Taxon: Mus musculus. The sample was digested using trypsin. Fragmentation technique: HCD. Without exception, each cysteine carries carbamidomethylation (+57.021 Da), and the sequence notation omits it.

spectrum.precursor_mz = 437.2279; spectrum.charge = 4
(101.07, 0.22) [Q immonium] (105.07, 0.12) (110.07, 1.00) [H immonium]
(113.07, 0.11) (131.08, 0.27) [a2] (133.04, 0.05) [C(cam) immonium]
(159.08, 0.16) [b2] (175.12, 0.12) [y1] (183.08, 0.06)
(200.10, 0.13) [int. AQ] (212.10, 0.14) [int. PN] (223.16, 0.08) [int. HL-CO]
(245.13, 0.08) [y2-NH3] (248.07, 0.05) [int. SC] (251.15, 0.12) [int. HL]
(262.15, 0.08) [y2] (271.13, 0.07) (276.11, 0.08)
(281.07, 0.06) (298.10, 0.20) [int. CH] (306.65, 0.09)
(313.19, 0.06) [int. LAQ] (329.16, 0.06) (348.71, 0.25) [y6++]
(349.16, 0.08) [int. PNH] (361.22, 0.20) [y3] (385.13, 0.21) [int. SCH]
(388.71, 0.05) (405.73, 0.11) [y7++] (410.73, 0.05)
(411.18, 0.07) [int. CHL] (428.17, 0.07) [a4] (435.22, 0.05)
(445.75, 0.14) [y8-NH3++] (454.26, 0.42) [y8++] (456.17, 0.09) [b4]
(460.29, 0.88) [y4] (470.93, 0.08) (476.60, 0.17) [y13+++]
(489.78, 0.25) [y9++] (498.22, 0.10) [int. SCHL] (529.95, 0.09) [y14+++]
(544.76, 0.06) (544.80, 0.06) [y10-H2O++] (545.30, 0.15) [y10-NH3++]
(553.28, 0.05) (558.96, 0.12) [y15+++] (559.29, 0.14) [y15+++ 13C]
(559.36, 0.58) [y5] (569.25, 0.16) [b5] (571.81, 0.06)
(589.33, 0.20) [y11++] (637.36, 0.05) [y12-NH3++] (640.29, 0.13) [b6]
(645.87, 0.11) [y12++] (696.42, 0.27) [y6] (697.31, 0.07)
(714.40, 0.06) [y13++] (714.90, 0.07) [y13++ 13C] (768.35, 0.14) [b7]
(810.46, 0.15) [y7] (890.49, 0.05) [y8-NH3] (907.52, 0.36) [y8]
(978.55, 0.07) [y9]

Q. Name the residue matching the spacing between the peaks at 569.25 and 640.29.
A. Taking the difference yields 71.04, in agreement with alanine (A), residue mass 71.04.

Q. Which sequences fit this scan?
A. ASCHLAQAPNHVVVSR - very strong, 99%

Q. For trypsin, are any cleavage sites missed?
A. None.